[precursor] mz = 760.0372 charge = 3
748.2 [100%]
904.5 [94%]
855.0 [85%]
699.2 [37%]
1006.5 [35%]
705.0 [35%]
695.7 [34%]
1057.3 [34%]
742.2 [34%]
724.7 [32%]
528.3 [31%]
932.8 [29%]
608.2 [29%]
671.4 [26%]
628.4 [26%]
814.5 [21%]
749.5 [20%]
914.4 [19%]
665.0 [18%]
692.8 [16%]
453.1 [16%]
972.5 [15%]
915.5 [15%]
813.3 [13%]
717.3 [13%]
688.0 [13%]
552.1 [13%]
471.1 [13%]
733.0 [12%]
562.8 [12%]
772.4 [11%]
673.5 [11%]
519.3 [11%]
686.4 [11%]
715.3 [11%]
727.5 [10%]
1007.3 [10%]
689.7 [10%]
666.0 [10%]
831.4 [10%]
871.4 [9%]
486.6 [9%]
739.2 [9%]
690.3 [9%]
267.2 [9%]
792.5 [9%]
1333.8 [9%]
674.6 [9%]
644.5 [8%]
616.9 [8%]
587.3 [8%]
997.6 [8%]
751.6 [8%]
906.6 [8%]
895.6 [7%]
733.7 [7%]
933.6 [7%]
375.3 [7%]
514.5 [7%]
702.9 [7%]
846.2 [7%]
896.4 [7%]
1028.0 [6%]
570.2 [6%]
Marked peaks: 904.5 (b14++); 855.0 (b13++); 1006.5 (b16++); 1057.3 (b17++); 724.7 (b11++); 814.5 (b5); 914.4 (y8-H2O); 665.0 (b10-H2O++); 453.1 (y4-H2O); 972.5 (b7); 915.5 (y8-H2O iso1); 813.3 (y7-H2O); 717.3 (y6); 471.1 (y4); 772.4 (b12-H2O++); 686.4 (b4); 715.3 (b11-H2O++); 831.4 (y7); 871.4 (b6); 267.2 (y2); 587.3 (b3); 997.6 (b16-H2O++); 895.6 (b14-H2O++); 514.5 (y9-H2O++); 570.2 (y5)
Leading candidate: [+229.1629]-IEDVQGTTC[+57.0215]LTNFVGM[+15.9949]TF
Certainty: very strong
Modified residues: a TMT 6/10/11-plex tag on the N-terminus, carbamidomethylation on C9 and oxidation on M16
Precursor mass error: +1.6 ppm
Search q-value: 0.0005
Source protein: Small ribosomal subunit protein eS1 (PAPYR_7899, A0ABQ9YMN6)
Stretches of unproven order: I1-D3, T8-T11, G15-M16

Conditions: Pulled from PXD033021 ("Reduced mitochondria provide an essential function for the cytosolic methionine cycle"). Species of origin: Paratrimastix pyriformis. Sample details: material: cells; tmt channels: differential centrifugation subcellular fractions (LOPIT). Peptides were generated by digestion with trypsin. Acquisition details: instrument Orbitrap Fusion, fragmentation CID. Fragment tolerance: 0.5 m/z.